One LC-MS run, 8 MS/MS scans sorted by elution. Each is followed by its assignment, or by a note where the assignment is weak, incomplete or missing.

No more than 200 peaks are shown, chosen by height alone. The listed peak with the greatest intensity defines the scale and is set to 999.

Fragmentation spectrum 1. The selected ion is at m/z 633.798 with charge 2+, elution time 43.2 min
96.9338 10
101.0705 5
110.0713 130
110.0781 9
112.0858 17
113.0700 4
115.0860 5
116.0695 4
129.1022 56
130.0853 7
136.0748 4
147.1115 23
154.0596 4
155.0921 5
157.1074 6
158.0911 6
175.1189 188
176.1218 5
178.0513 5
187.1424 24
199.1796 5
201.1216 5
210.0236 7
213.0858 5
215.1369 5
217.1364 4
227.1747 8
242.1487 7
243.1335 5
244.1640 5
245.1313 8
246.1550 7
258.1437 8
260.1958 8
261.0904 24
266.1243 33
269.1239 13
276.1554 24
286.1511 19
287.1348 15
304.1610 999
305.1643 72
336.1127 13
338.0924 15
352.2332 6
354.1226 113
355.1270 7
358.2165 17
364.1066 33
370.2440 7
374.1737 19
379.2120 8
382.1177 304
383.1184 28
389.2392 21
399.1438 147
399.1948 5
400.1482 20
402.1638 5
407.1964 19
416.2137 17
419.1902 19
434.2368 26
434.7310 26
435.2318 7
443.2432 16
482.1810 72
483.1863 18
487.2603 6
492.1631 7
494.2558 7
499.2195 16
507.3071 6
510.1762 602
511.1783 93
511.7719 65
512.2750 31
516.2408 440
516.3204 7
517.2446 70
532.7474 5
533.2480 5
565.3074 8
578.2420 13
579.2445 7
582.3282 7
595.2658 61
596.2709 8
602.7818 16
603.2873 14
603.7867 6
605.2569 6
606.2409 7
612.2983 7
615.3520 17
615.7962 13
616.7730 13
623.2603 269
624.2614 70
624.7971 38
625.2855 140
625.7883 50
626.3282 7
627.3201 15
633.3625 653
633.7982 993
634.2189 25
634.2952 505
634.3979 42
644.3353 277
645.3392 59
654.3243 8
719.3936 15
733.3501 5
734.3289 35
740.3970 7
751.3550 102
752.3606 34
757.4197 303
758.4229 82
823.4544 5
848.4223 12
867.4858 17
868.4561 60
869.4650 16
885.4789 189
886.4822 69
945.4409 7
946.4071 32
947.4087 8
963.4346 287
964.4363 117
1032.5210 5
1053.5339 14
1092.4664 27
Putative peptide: C(pyrocam)THQLKPDER (75%)
Explained peaks: 101.0705 (imm Q) | 110.0713 (imm H) | 112.0858 (imm R-NH3) | 157.1074 (y1-H2O) | 158.0911 (y1-NH3) | 175.1189 (y1) | 176.1218 (y1 M+1) | 213.0858 (int PD) | 242.1487 (int QL) | 266.1243 (int HQ) | 286.1511 (y2-H2O) | 287.1348 (y2-NH3) | 304.1610 (y2) | 305.1643 (y2 M+1) | 354.1226 (a3) | 355.1270 (a3 M+1) | 364.1066 (b3-H2O) | 370.2440 (int QLK) | 379.2120 (y6²⁺) | 382.1177 (b3) | 383.1184 (b3 M+1) | 402.1638 (y3-NH3) | 419.1902 (y3) | 434.2368 (y7-H2O²⁺) | 434.7310 (y7-NH3²⁺) | 435.2318 (y7-NH3²⁺ M+1) | 443.2432 (y7²⁺) | 482.1810 (a4) | 483.1863 (a4 M+1) | 492.1631 (b4-H2O) | 499.2195 (y4-NH3) | 507.3071 (int HQLK) | 510.1762 (b4) | 511.1783 (b4 M+1) | 511.7719 (y8²⁺) | 512.2750 (y8²⁺ M+1) | 516.2408 (y4) | 517.2446 (y4 M+1) | 595.2658 (a5) | 596.2709 (a5 M+1) | 623.2603 (b5) | 624.2614 (b5 M+1) | 624.7971 (p-H2O²⁺) | 625.2855 (p-NH3²⁺) | 625.7883 (p-NH3²⁺ M+1) | 626.3282 (y5-H2O) | 633.7982 (p²⁺) | 634.2952 (p²⁺ M+1) | 644.3353 (y5) | 645.3392 (y5 M+1) | 733.3501 (b6-H2O) | 734.3289 (b6-NH3) | 740.3970 (y6-NH3) | 751.3550 (b6) | 752.3606 (b6 M+1) | 757.4197 (y6) | 758.4229 (y6 M+1) | 868.4561 (y7-NH3) | 869.4650 (y7-NH3 M+1) | 885.4789 (y7) | 886.4822 (y7 M+1) | 946.4071 (b8-NH3) | 947.4087 (b8-NH3 M+1) | 963.4346 (b8) | 964.4363 (b8 M+1)

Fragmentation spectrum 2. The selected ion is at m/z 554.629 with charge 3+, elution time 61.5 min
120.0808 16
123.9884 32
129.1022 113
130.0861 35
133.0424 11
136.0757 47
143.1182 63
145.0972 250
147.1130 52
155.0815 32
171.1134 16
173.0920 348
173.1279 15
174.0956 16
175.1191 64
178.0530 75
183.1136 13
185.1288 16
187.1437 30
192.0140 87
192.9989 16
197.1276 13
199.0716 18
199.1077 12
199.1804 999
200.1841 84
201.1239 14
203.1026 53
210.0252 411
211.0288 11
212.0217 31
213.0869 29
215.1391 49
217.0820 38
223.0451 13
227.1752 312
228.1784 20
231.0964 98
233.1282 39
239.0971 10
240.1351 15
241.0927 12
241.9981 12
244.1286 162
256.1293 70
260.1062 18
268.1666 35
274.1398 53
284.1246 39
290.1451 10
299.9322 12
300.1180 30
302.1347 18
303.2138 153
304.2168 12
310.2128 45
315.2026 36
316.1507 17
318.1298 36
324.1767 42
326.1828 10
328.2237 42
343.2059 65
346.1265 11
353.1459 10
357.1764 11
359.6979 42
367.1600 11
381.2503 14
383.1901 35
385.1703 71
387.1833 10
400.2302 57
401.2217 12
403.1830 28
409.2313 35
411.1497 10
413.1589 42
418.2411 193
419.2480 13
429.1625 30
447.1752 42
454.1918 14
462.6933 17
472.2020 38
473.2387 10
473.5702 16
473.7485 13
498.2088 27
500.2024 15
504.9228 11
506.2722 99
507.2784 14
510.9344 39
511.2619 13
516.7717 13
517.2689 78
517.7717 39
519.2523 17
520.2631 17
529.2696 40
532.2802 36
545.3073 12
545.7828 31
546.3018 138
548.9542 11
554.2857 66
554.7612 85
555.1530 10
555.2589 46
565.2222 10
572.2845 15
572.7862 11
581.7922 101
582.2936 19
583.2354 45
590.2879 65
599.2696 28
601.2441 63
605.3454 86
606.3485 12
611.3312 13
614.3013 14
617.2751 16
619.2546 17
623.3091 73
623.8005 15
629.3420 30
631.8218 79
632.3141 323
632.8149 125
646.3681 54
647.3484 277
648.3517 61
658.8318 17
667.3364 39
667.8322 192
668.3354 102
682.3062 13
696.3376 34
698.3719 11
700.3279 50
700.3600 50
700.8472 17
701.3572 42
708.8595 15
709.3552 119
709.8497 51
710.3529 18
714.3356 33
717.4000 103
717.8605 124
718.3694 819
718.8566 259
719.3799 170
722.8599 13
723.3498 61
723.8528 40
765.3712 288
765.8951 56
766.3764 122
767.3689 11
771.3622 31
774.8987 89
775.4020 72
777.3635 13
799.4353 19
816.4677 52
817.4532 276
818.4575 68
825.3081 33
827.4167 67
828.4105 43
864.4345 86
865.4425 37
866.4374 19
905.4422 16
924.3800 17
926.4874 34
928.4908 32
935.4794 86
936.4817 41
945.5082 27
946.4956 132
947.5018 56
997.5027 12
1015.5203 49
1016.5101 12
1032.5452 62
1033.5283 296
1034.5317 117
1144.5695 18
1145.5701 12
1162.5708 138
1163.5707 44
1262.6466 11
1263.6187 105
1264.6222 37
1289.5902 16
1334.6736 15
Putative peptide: LLTATESEVATQN(deam)RK (98%)
Explained peaks: 129.1022 (y1-H2O) | 130.0861 (y1-NH3) | 143.1182 (int VA-CO) | 145.0972 (int TA-CO) | 147.1130 (y1) | 155.0815 (int TA-H2O) | 171.1134 (int VA) | 173.0920 (int TA) | 174.0956 (int TA M+1) | 187.1437 (int LT-CO) | 197.1276 (int LT-H2O) | 199.0716 (int ES-H2O) | 199.1804 (a2) | 200.1841 (a2 M+1) | 203.1026 (int TE-CO) | 213.0869 (int TE-H2O) | 215.1391 (int LT) | 217.0820 (int ES) | 227.1752 (b2) | 228.1784 (b2 M+1) | 231.0964 (int TE) | 256.1293 (int TAT-H2O) | 274.1398 (int TAT) | 284.1246 (int ATE-H2O) | 300.1180 (int TES-H2O) | 302.1347 (int ATE) | 303.2138 (y2) | 304.2168 (y2 M+1) | 310.2128 (b3-H2O) | 316.1507 (int SEV) | 318.1298 (int TES) | 324.1767 (y5²⁺) | 328.2237 (b3) | 346.1265 (int ESE) | 359.6979 (y6²⁺) | 381.2503 (b4-H2O) | 400.2302 (y3-H2O) | 403.1830 (int TATE) | 409.2313 (y7²⁺) | 418.2411 (y3) | 419.2480 (y3 M+1) | 447.1752 (int TESE) | 473.7485 (y8²⁺) | 517.2689 (y9²⁺) | 517.7717 (y9²⁺ M+1) | 529.2696 (y4-NH3) | 546.3018 (y4) | 548.9542 (p-NH3³⁺) | 581.7922 (y10²⁺) | 582.2936 (y10²⁺ M+1) | 623.3091 (y11-H2O²⁺) | 623.8005 (y11-NH3²⁺) | 632.3141 (y11²⁺) | 632.8149 (y11²⁺ M+1) | 647.3484 (y5) | 648.3517 (y5 M+1) | 658.8318 (y12-H2O²⁺) | 667.8322 (y12²⁺) | 668.3354 (y12²⁺ M+1) | 698.3719 (b7-H2O) | 709.3552 (y13-H2O²⁺) | 765.8951 (y14-H2O²⁺) | 774.8987 (y14²⁺) | 775.4020 (y14²⁺ M+1) | 799.4353 (y7-H2O) | 817.4532 (y7) | 818.4575 (y7 M+1) | 827.4167 (b8-H2O) | 926.4874 (b9-H2O) | 928.4908 (y8-H2O) | 946.4956 (y8) | 947.5018 (y8 M+1) | 1016.5101 (y9-NH3) | 1033.5283 (y9) | 1034.5317 (y9 M+1) | 1144.5695 (y10-H2O) | 1145.5701 (y10-H2O M+1) | 1162.5708 (y10) | 1163.5707 (y10 M+1) | 1263.6187 (y11) | 1264.6222 (y11 M+1)

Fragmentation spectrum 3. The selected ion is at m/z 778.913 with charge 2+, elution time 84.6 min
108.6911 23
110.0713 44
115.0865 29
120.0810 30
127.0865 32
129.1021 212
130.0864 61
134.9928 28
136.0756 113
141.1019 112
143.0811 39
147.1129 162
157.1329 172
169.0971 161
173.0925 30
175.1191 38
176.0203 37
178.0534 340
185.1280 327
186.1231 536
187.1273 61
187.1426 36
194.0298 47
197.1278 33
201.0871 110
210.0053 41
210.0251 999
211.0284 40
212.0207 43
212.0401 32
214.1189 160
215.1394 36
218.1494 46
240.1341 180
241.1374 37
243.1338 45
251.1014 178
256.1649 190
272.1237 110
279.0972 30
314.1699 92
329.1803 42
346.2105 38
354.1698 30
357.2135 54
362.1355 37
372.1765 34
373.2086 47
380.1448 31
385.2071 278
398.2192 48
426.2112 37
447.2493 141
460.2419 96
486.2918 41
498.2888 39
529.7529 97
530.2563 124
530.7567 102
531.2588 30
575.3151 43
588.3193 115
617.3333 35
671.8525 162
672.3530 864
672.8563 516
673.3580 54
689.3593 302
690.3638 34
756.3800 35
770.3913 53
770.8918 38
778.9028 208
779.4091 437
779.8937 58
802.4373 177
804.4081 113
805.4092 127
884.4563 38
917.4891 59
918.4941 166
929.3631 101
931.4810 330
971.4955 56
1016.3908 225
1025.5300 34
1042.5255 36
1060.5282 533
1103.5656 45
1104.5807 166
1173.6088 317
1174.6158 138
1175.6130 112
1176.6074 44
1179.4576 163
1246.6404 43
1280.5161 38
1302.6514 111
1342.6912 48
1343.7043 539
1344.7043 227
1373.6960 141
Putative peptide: NVPAAWLSEKSPEK picked at isotope +1 (85%)
Explained peaks: 129.1021 (y1-H2O) | 130.0864 (y1-NH3) | 147.1129 (y1) | 186.1231 (a2) | 187.1273 (a2 M+1) | 214.1189 (b2) | 373.2086 (y3) | 460.2419 (y4) | 671.8525 (y12²⁺) | 672.3530 (y12²⁺ M+1) | 672.8563 (y12²⁺ M+2) | 673.3580 (y12²⁺ M+3) | 804.4081 (y7) | 805.4092 (y7 M+1) | 917.4891 (y8) | 918.4941 (y8 M+1) | 1103.5656 (y9) | 1342.6912 (y12) | 1343.7043 (y12 M+1) | 1344.7043 (y12 M+2)

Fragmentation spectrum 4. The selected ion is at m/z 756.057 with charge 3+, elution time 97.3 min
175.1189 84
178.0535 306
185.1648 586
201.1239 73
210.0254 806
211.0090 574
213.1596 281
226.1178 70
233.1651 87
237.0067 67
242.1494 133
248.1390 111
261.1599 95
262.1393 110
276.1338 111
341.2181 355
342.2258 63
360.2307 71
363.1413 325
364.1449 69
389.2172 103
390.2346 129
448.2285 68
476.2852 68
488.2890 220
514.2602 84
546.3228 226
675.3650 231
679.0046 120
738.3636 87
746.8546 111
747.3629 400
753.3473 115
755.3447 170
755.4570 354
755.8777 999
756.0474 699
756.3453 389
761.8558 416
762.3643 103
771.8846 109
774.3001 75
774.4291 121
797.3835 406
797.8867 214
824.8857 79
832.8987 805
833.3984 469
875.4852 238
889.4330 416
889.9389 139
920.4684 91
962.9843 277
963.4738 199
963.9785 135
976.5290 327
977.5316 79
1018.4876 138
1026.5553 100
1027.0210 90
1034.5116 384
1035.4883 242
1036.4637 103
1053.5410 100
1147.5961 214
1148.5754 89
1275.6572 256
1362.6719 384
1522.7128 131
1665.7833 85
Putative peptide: VLQFIAAC(cam)SGNQTTVEGVKDK picked at isotope +1 (99%)
Explained peaks: 185.1648 (a2) | 201.1239 (int TV) | 213.1596 (b2) | 233.1651 (int FI-CO) | 242.1494 (int LQ) | 248.1390 (int QF-CO) | 261.1599 (int FI) | 262.1393 (y2) | 276.1338 (int QF) | 341.2181 (b3) | 389.2172 (int LQF) | 390.2346 (y3) | 488.2890 (b4) | 546.3228 (y5) | 675.3650 (y6) | 753.3473 (y14-NH3²⁺) | 761.8558 (y14²⁺) | 762.3643 (y14²⁺ M+1) | 774.4291 (y7) | 797.3835 (y15²⁺) | 797.8867 (y15²⁺ M+1) | 832.8987 (y16²⁺) | 833.3984 (y16²⁺ M+1) | 875.4852 (y8) | 889.4330 (y17²⁺) | 889.9389 (y17²⁺ M+1) | 962.9843 (y18²⁺) | 976.5290 (y9) | 977.5316 (y9 M+1) | 1018.4876 (y19-NH3²⁺) | 1027.0210 (y19²⁺) | 1275.6572 (y12) | 1362.6719 (y13) | 1522.7128 (y14)

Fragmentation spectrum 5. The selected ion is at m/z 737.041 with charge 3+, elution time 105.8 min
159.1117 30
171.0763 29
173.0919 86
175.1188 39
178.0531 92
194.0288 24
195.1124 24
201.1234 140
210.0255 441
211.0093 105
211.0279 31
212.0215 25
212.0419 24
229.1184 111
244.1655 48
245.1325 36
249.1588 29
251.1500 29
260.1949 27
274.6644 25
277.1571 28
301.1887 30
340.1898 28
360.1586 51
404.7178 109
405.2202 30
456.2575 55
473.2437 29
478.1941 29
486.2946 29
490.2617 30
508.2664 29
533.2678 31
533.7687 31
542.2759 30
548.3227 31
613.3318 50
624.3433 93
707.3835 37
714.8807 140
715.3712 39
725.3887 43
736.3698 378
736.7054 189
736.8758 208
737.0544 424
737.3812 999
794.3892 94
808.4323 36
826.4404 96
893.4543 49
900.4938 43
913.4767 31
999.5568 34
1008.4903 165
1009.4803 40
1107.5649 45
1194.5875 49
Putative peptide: RGELPATTSTSVDVMDKLC(cam)K picked at isotope +1 (99%)
Explained peaks: 274.6644 (y4²⁺) | 277.1571 (b5²⁺) | 404.7178 (b8-H2O²⁺) | 405.2202 (b8-H2O²⁺ M+1) | 456.2575 (b4) | 542.2759 (b11-H2O²⁺) | 548.3227 (y4) | 624.3433 (b6) | 707.3835 (b7-H2O) | 725.3887 (b7) | 736.7054 (p³⁺) | 794.3892 (y6) | 808.4323 (b8-H2O) | 826.4404 (b8) | 893.4543 (y7) | 913.4767 (b9) | 1008.4903 (y8) | 1107.5649 (y9) | 1194.5875 (y10)

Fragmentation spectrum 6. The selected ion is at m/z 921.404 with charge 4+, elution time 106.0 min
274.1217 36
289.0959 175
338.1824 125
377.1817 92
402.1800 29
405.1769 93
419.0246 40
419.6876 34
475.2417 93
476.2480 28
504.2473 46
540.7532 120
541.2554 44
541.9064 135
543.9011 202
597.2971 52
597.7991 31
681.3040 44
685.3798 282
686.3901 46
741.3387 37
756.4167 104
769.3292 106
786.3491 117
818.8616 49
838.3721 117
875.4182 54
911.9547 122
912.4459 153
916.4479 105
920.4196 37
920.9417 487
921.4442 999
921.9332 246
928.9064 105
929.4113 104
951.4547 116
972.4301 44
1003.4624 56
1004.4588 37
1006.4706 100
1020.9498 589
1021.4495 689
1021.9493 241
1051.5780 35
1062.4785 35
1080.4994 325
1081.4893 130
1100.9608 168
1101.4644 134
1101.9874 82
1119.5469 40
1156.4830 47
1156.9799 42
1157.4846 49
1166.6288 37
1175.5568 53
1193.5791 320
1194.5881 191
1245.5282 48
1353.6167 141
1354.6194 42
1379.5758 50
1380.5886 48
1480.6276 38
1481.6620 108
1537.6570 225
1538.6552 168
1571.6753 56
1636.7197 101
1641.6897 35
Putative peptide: TPGATHASDIELC(cam)QC(cam)PSGYVGTSC(cam)ESC(cam)APLHYR picked at isotope +1 (99%)
Explained peaks: 274.1217 (int LC(cam)) | 289.0959 (int C(cam)Q) | 338.1824 (y2) | 377.1817 (int GYVG) | 402.1800 (int LC(cam)Q) | 405.1769 (int PSGY) | 419.6876 (b9²⁺) | 475.2417 (y3) | 476.2480 (y3 M+1) | 504.2473 (int PSGYV) | 540.7532 (b11²⁺) | 541.2554 (b11²⁺ M+1) | 597.2971 (b12²⁺) | 597.7991 (b12²⁺ M+1) | 685.3798 (y5) | 741.3387 (b14²⁺) | 756.4167 (y6) | 769.3292 (y13²⁺) | 818.8616 (y14²⁺) | 838.3721 (b9) | 916.4479 (y7) | 928.9064 (y16²⁺) | 929.4113 (y16²⁺ M+1) | 951.4547 (b10) | 972.4301 (y17²⁺) | 1020.9498 (y18²⁺) | 1021.4495 (y18²⁺ M+1) | 1021.9493 (y18²⁺ M+2) | 1062.4785 (b11-H2O) | 1080.4994 (b11) | 1100.9608 (y19²⁺) | 1101.4644 (y19²⁺ M+1) | 1156.4830 (y20-NH3²⁺) | 1156.9799 (y20-NH3²⁺ M+1) | 1157.4846 (y20-NH3²⁺ M+2) | 1175.5568 (b12-H2O) | 1193.5791 (b12) | 1194.5881 (b12 M+1) | 1353.6167 (b13) | 1354.6194 (b13 M+1) | 1379.5758 (y11) | 1380.5886 (y11 M+1) | 1480.6276 (y12) | 1481.6620 (b14) | 1537.6570 (y13) | 1538.6552 (y13 M+1) | 1636.7197 (y14) | 1641.6897 (b15)

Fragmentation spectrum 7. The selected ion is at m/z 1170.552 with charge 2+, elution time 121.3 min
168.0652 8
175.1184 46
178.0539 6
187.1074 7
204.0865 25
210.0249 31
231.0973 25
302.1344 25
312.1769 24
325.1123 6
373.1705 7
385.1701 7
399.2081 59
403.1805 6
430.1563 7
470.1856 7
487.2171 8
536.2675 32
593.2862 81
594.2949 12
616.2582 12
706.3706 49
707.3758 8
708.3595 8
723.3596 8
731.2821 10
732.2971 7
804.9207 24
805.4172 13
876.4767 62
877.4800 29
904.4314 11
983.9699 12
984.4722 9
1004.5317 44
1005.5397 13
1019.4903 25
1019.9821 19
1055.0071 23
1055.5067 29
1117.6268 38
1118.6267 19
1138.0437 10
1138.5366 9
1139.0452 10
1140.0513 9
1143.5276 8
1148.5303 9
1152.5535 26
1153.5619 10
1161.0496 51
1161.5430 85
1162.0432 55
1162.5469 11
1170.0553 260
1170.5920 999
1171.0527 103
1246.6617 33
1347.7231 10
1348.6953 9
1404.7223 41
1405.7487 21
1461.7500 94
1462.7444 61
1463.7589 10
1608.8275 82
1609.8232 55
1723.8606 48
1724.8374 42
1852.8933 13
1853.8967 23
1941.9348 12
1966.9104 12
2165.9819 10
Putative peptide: TEAANEDFGGTELQGLLGHSHR picked at isotope +1 (99%)
Explained peaks: 175.1184 (y1) | 231.0973 (b2) | 302.1344 (b3) | 312.1769 (y2) | 373.1705 (b4) | 399.2081 (y3) | 430.1563 (int ANED) | 470.1856 (b5-NH3) | 487.2171 (b5) | 536.2675 (y4) | 593.2862 (y5) | 594.2949 (y5 M+1) | 616.2582 (b6) | 706.3706 (y6) | 707.3758 (y6 M+1) | 731.2821 (b7) | 804.9207 (y15²⁺) | 805.4172 (y15²⁺ M+1) | 876.4767 (y8) | 877.4800 (y8 M+1) | 983.9699 (y18²⁺) | 984.4722 (y18²⁺ M+1) | 1004.5317 (y9) | 1005.5397 (y9 M+1) | 1019.4903 (y19²⁺) | 1055.0071 (y20²⁺) | 1055.5067 (y20²⁺ M+1) | 1117.6268 (y10) | 1118.6267 (y10 M+1) | 1161.0496 (p-H2O²⁺) | 1161.5430 (p-NH3²⁺) | 1162.0432 (p-NH3²⁺ M+1) | 1162.5469 (p-NH3²⁺ M+2) | 1170.0553 (p²⁺) | 1246.6617 (y11) | 1347.7231 (y12) | 1404.7223 (y13) | 1461.7500 (y14) | 1462.7444 (y14 M+1) | 1463.7589 (y14 M+2) | 1608.8275 (y15) | 1609.8232 (y15 M+1) | 1723.8606 (y16) | 1852.8933 (y17) | 1853.8967 (y17 M+1) | 1966.9104 (y18)

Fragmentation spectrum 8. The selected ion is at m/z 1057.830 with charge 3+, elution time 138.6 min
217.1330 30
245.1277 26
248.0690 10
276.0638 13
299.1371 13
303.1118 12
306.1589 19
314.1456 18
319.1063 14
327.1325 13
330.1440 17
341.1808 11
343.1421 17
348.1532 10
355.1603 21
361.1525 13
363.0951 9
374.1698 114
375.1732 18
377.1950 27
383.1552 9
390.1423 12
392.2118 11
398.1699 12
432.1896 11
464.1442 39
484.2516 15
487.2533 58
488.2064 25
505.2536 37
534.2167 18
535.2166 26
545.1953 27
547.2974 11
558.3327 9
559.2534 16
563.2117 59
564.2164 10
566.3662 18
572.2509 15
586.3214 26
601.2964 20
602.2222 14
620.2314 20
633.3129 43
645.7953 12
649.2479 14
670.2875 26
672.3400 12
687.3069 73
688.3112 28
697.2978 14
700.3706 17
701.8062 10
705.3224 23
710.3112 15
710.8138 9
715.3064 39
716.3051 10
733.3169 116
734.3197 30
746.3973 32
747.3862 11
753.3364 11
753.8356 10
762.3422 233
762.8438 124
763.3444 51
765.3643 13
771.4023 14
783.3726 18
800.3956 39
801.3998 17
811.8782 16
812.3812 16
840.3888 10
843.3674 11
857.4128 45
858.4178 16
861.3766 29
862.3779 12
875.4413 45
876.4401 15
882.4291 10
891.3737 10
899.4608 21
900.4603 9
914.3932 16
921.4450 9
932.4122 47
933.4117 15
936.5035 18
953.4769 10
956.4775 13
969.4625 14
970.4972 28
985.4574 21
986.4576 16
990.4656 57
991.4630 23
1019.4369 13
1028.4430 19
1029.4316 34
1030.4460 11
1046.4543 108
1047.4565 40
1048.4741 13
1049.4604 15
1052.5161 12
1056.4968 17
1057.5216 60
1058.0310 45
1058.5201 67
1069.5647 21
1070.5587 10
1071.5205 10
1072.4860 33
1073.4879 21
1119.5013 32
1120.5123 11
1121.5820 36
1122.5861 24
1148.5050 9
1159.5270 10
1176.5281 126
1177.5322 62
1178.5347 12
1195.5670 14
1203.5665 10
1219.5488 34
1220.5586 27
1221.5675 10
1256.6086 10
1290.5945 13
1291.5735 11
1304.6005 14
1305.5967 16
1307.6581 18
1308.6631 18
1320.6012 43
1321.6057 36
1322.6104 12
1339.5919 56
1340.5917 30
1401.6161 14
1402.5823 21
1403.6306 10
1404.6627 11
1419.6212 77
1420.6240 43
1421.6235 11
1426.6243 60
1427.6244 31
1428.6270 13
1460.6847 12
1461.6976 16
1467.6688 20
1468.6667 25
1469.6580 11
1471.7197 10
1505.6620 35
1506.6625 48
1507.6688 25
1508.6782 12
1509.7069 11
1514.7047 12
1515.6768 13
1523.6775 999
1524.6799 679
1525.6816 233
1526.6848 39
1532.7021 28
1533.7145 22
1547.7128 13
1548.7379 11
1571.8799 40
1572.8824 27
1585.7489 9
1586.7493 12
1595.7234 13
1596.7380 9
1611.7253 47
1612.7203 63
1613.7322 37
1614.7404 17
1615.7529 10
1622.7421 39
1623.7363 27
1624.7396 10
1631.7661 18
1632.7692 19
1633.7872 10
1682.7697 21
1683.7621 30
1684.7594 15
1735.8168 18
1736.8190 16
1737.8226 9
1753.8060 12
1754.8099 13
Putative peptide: TSC(cam)DVGIQANP(ox)FELVPSYGEDELQQAMR picked at isotope +1 (90%)
Explained peaks: 248.0690 (int SC(cam)) | 276.0638 (int C(cam)D) | 299.1371 (int ANP(ox)) | 306.1589 (y2) | 314.1456 (int QAN) | 330.1440 (int PSY-H2O) | 348.1532 (int PSY) | 363.0951 (int SC(cam)D) | 377.1950 (y3) | 464.1442 (b4) | 505.2536 (y4) | 534.2167 (int PSYGE) | 535.2166 (a5) | 563.2117 (b5) | 564.2164 (b5 M+1) | 602.2222 (b6-H2O) | 620.2314 (b6) | 633.3129 (y5) | 649.2479 (int PSYGED) | 705.3224 (a7) | 715.3064 (b7-H2O) | 716.3051 (b7-H2O M+1) | 733.3169 (b7) | 734.3197 (b7 M+1) | 746.3973 (y6) | 753.3364 (y13-H2O²⁺) | 753.8356 (y13-H2O²⁺ M+1) | 762.3422 (y13²⁺) | 762.8438 (y13²⁺ M+1) | 763.3444 (y13²⁺ M+2) | 811.8782 (y14²⁺) | 812.3812 (y14²⁺ M+1) | 843.3674 (b8-H2O) | 861.3766 (b8) | 862.3779 (b8 M+1) | 875.4413 (y7) | 876.4401 (y7 M+1) | 914.3932 (b9-H2O) | 932.4122 (b9) | 933.4117 (b9 M+1) | 990.4656 (y8) | 991.4630 (y8 M+1) | 1028.4430 (b10-H2O) | 1029.4316 (b10-NH3) | 1046.4543 (b10) | 1047.4565 (b10 M+1) | 1119.5013 (y9) | 1120.5123 (y9 M+1) | 1176.5281 (y10) | 1177.5322 (y10 M+1) | 1178.5347 (y10 M+2) | 1339.5919 (y11) | 1340.5917 (y11 M+1) | 1426.6243 (y12) | 1427.6244 (y12 M+1) | 1428.6270 (y12 M+2) | 1505.6620 (y13-H2O) | 1506.6625 (y13-NH3) | 1507.6688 (y13-NH3 M+1) | 1508.6782 (y13-NH3 M+2) | 1523.6775 (y13) | 1524.6799 (y13 M+1) | 1525.6816 (y13 M+2) | 1526.6848 (y13 M+3) | 1622.7421 (y14) | 1623.7363 (y14 M+1) | 1624.7396 (y14 M+2) | 1735.8168 (y15) | 1736.8190 (y15 M+1) | 1737.8226 (y15 M+2)

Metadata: Biological source: Drosophila melanogaster. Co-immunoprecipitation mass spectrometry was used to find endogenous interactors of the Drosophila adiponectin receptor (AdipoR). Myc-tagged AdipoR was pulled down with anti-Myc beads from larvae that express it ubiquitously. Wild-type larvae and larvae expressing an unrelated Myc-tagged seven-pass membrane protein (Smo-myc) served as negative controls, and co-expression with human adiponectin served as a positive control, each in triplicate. Experimental condition: material: whole larvae lysate; extract: anti-Myc immunoprecipitation. The digestion used trypsin. Analysis was carried out on Q Exactive.